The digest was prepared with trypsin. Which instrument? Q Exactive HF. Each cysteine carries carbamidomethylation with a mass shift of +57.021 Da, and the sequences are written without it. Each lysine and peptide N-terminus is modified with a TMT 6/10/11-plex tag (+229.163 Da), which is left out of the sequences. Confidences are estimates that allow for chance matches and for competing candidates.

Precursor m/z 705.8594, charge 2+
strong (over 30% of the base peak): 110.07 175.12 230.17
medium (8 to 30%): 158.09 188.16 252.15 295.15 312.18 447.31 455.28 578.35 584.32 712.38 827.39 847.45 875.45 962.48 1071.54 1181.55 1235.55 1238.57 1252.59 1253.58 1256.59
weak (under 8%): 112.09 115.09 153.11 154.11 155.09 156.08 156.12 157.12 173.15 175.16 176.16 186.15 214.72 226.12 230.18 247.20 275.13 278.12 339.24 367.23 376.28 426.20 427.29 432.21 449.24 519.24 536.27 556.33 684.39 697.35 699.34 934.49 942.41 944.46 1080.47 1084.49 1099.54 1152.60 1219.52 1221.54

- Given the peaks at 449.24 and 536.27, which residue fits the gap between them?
  The gap equals 87.03 and corresponds to serine (S), which has a residue mass of 87.03.

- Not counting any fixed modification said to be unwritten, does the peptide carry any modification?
  Nope.

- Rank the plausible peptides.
  1. PQEQYSHHR, 99%

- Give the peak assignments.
  175.12 is y1, 312.18 is y2, 449.24 is y3, 536.27 is y4, 699.34 is y5, 827.39 is y6, 1084.49 is y8, 455.28 is b2, 584.32 is b3, 712.38 is b4, 875.45 is b5, 962.48 is b6, 1099.54 is b7, 158.09 is y1-NH3, 295.15 is y2-NH3, 432.21 is y3-NH3, 519.24 is y4-NH3, 944.46 is b6-H2O, 427.29 is a2, 556.33 is a3, 684.39 is a4, 847.45 is a5, 934.49 is a6, 1071.54 is a7, 697.35 is prec-NH3++, 275.13 is HH internal, 110.07 is immonium H, 112.09 is immonium R-NH3, 230.17 is tag ion

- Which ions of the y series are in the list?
  y1, y2, y3, y4, y5, y6 and y8.

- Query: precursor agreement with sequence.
  The theoretical m/z is 705.8574, which gives an error of +2.8 ppm.

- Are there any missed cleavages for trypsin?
  Missed cleavages: none.

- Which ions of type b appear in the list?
  b2, b3, b4, b5, b6 and b7.